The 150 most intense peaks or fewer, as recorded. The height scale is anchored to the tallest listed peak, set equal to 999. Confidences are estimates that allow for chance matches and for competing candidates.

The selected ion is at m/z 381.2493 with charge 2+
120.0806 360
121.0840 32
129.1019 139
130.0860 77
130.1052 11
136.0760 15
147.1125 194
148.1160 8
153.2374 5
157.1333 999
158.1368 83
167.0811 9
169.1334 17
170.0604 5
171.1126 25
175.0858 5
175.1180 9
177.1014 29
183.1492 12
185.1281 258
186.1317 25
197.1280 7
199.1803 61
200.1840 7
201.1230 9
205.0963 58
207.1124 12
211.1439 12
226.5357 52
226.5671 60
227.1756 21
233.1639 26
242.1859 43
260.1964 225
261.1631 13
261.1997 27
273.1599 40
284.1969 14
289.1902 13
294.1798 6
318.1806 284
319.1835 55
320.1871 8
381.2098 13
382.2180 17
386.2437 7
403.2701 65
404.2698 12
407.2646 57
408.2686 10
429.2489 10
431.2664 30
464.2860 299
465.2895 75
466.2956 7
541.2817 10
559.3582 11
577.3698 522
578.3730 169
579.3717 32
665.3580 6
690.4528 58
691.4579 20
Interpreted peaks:
imm. F 120.08
imm. F 13C 121.08
y1-18 129.10
y1-17 130.09
y1-18 13C 130.11
y1 147.11
y1 13C 148.12
a2 157.13
a2 13C 158.14
internal-LG 171.11
internal-GF-28 177.10
b2 185.13
b2 13C 186.13
internal-LL-28 199.18
internal-LL-28 13C 200.18
internal-GF 205.10
internal-LL 227.18
y2-18 242.19
y2 260.20
y2 13C 261.20
internal-LLG 284.20
y5(2+) 289.19
internal-LGF 318.18
internal-LGF 13C 319.18
internal-LGF 13C2 320.19
y3 407.26
y3 13C 408.27
internal-LLGF 431.27
y4 464.29
y4 13C 465.29
y4 13C2 466.30
y5 577.37
y5 13C 578.37
y5 13C2 579.37
y6 690.45
y6 13C 691.46
Candidates:
1) ALLGFLK: almost certain, 99%
PTMs: none
Formula: C38H64N8O8
Calculated monoisotopic mass: 760.4847 Da
Error: -0.9 ppm
Explained intensity: 90%
Backbone bonds with an ion: 6 of 6
From protein: Glycine--tRNA ligase beta subunit (glyS, H9UCQ5)
Location: 88-94
Neutral mass: 760.484 Da
Order not fixed by the main ion series: none

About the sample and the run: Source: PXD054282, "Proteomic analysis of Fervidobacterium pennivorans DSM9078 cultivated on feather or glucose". The material is from Fervidobacterium pennivorans DSM 9078. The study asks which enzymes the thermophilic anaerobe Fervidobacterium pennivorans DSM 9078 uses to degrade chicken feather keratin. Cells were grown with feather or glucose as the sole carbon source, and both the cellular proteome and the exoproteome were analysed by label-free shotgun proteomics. Digestion was done with trypsin. What were the spectra measured on? Orbitrap Exploris 480.